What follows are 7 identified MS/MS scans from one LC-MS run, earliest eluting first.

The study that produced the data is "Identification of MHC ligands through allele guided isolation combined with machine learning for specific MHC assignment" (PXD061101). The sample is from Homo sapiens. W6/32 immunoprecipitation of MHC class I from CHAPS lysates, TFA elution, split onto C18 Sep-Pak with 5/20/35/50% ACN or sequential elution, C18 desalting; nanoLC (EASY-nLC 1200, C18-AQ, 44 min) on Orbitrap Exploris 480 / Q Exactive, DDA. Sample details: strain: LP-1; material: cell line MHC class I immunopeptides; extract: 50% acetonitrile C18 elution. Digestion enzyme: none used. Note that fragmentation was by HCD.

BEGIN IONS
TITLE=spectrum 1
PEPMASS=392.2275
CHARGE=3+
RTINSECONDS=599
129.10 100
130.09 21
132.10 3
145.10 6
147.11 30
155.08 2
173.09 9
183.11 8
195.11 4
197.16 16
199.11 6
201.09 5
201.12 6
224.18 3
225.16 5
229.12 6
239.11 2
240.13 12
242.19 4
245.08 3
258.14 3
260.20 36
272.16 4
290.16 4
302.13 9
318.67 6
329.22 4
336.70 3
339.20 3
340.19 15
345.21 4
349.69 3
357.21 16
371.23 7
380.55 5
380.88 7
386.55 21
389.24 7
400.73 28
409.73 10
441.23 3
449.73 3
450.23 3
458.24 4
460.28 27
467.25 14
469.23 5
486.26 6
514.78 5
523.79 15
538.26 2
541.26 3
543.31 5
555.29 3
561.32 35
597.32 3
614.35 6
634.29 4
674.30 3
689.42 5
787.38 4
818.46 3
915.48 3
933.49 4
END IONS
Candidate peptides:
- KIDEKTAELK: very strong
Mass error: +0.1 ppm; Share of listed intensity explained: 86%; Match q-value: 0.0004
Interpreted peaks:
- y1-H2O, 129.10
- y2, 260.20
- y5, 561.32
- y1, 147.11
- y7-H2O++, 400.73
- y4, 460.28
- parent-NH3+++, 386.55
- y1-NH3, 130.09
- b3, 357.21
- y9++, 523.79
- b3-NH3, 340.19
- y8++, 467.25
- internal EK-H2O, 240.13
- y7++, 409.73
- internal TAE, 302.13
- internal TA, 173.09
- y3, 389.24
- y3-H2O, 371.23
- b4, 486.26
- internal TA-CO, 145.10
- internal ID-CO, 201.12
- b5, 614.35
- internal ID, 229.12
- y5-H2O, 543.31
- b4-NH3, 469.23
- b2-NH3, 225.16
- b9++, 514.78
- y6, 689.42
- internal AE, 201.09
- y8, 933.49
- b8++, 458.24
- y6++, 345.21
- y5-H2O++, 272.16
- b2, 242.19
- a3, 329.22
- b3-H2O, 339.20
- b8-NH3++ iso1, 450.23
- internal DE, 245.08
- b5-NH3, 597.32
- y6-NH3++, 336.70
- internal EK, 258.14
- b8, 915.48
- b8-NH3++, 449.73
- y7, 818.46
- b2-H2O, 224.18
- b6-NH3++, 349.69
- internal TA-H2O, 155.08

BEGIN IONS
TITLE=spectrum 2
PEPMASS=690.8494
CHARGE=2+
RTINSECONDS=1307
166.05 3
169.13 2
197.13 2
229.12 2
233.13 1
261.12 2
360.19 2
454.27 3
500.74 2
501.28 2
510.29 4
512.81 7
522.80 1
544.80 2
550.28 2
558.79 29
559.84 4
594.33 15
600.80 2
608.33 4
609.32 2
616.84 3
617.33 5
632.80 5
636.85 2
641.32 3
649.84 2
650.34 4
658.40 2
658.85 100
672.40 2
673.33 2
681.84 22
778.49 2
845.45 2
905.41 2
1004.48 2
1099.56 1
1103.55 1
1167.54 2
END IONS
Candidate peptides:
- VPYVTRERDVM[Oxidation]: very strong
Mass error: -1.8 ppm; Share of listed intensity explained: 73%; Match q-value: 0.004
Interpreted peaks:
- parent-CH4SO++, 658.85
- b9++, 558.79
- parent-H2O++, 681.84
- y10-NH3++, 632.80
- b10++, 608.33
- y1, 166.05
- y10++, 641.32
- b2, 197.13
- b3, 360.19
- y10-CH4SO++, 609.32
- y7-NH3, 905.41
- y9-NH3, 1167.54
- b9-NH3++, 550.28
- y8-NH3, 1004.48
- a2, 169.13
- b7, 845.45
- b8++, 501.28
- b9-NH3, 1099.56

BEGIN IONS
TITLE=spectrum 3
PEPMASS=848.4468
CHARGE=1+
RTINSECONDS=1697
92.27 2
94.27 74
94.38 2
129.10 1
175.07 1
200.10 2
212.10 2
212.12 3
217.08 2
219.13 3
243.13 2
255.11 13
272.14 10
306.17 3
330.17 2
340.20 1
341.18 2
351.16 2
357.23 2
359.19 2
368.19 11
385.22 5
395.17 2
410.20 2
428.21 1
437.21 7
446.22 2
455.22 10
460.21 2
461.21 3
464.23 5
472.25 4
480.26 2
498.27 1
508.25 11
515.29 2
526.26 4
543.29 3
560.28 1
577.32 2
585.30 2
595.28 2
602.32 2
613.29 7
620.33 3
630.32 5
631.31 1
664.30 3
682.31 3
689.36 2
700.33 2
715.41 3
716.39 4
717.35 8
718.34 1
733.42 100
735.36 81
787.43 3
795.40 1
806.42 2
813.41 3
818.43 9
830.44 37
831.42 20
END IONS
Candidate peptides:
- DRLSASSL: very strong
Mass error: -0.5 ppm; Share of listed intensity explained: 47%; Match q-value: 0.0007
Interpreted peaks:
- y7, 733.42
- parent-H2O, 830.44
- parent-NH3, 831.42
- b2, 272.14
- b4-NH3, 455.22
- b7, 717.35
- b6-NH3, 613.29
- b3, 385.22
- y5, 464.23
- b6, 630.32
- b5-NH3, 526.26
- b4, 472.25
- y7-NH3, 716.39
- y7-H2O, 715.41
- y3, 306.17
- y2, 219.13
- b5, 543.29
- a7, 689.36
- y5-H2O, 446.22
- a6, 602.32
- a5, 515.29
- a3, 357.23
- y6, 577.32
- b7-NH3, 700.33
- y4-H2O, 359.19
- internal SS, 175.07

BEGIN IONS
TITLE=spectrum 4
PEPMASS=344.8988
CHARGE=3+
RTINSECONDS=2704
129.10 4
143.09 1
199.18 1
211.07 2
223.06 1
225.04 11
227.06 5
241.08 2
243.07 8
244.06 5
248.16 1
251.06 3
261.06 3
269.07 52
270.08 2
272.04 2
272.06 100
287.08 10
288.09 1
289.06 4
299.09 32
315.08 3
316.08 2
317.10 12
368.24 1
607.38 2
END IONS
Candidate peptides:
- LLAKVFITK: strong
Mass error: +0.3 ppm; Share of listed intensity explained: 3%; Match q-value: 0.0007
Interpreted peaks:
- y1-H2O, 129.10
- y5, 607.38
- y2, 248.16
- a2, 199.18
- y6++, 368.24

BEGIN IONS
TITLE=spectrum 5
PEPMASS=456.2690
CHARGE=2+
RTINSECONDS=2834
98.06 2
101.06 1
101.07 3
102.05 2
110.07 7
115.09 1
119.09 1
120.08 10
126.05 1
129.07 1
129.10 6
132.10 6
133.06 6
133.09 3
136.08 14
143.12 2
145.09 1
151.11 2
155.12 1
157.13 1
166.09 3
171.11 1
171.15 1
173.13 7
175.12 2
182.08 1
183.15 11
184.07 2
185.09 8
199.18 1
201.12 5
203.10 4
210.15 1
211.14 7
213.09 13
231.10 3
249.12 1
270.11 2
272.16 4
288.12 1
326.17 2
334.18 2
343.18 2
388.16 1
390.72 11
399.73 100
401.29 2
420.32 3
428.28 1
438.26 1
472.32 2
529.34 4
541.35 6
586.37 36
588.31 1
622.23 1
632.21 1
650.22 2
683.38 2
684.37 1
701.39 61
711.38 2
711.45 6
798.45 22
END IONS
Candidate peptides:
- LPDGGARLL: very strong
Mass error: -0.2 ppm; Share of listed intensity explained: 70%; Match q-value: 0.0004
Interpreted peaks:
- y8++, 399.73
- y7, 701.39
- y6, 586.37
- y8, 798.45
- internal PD, 213.09
- a2, 183.15
- b8++, 390.72
- internal PD-CO, 185.09
- b2, 211.14
- y1, 132.10
- y5, 529.34
- internal GA-CO, 101.07
- b7++, 334.18
- y7-H2O, 683.38
- b3, 326.17
- internal PDG, 270.11
- y4, 472.32
- y3, 401.29
- internal GA, 129.07
- y7-NH3, 684.37

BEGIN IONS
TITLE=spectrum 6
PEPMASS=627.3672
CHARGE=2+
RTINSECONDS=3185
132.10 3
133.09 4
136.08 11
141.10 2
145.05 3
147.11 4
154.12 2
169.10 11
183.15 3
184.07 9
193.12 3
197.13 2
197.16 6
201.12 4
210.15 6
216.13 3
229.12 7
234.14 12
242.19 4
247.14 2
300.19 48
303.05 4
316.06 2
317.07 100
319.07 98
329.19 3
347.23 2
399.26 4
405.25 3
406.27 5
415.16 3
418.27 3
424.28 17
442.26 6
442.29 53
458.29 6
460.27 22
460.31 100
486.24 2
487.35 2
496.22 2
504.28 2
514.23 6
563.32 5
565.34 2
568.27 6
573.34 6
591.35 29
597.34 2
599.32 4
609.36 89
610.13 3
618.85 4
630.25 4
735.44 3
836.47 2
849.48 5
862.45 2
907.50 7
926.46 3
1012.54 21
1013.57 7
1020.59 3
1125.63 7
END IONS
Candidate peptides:
- KIYNGLFAISK: strong
Mass error: +1.5 ppm; Share of listed intensity explained: 13%; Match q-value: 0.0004
Interpreted peaks:
- y9, 1012.54
- y2, 234.14
- immonium Y, 136.08
- y10, 1125.63
- b8, 907.50
- y10++, 563.32
- y8, 849.48
- y1, 147.11
- b2, 242.19
- parent-NH3++, 618.85
- y2-H2O, 216.13
- b9, 1020.59
- y7, 735.44
- b3, 405.25
- y4, 418.27
- y5, 565.34
- y3, 347.23
- b7, 836.47

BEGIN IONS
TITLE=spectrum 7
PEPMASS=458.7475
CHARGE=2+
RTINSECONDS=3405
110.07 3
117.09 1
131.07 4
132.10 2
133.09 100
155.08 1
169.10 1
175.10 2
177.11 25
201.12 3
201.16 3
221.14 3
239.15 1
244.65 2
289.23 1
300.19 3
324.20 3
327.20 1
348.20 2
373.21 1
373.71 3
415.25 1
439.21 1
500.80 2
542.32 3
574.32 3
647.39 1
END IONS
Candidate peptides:
- [Gln->pyro-Glu]-QASPLHPAL: strong
Mass error: -1.1 ppm; Share of listed intensity explained: 7%; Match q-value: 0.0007
Interpreted peaks:
- immonium H, 110.07
- y3, 300.19
- y6++, 324.20
- y1, 132.10
- y6, 647.39
- a2, 155.08